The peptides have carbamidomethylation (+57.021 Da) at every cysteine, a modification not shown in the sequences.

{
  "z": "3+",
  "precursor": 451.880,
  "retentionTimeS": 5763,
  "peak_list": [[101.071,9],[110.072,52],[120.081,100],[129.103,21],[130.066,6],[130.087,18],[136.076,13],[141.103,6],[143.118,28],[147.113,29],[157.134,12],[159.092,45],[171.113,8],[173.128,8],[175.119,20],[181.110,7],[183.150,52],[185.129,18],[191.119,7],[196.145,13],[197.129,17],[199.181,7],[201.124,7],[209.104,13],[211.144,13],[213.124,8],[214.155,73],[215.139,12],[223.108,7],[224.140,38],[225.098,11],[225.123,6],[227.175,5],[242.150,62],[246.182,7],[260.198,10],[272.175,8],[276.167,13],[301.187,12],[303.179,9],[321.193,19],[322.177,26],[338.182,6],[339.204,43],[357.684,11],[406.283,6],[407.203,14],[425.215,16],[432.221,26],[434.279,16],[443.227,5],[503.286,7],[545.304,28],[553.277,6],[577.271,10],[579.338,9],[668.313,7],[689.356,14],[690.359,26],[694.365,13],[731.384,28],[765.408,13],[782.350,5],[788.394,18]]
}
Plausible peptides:
1. HSLSFNDCFVK (confident, 99%)
Modifications: only the fixed ones | Formula: C60H88N16O18S | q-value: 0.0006 | Neutral mass: 1352.618 Da
Assigned peaks: 120.081 is F immonium, 110.072 is H immonium, 147.113 is y1, 129.103 is y1-H2O, 130.087 is y1-NH3, 197.129 is y3++, 425.215 is b4, 407.203 is b4-H2O, 225.098 is b2, 668.313 is y5, 246.182 is y2, 553.277 is y4, 338.182 is b3, 782.350 is y6

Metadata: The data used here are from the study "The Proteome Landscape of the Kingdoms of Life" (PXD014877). Recorded for this sample: organism: Gallus gallus; fraction: high-pH fraction 7. Digestion protease: trypsin. Fragmentation: HCD; instrument: Q Exactive.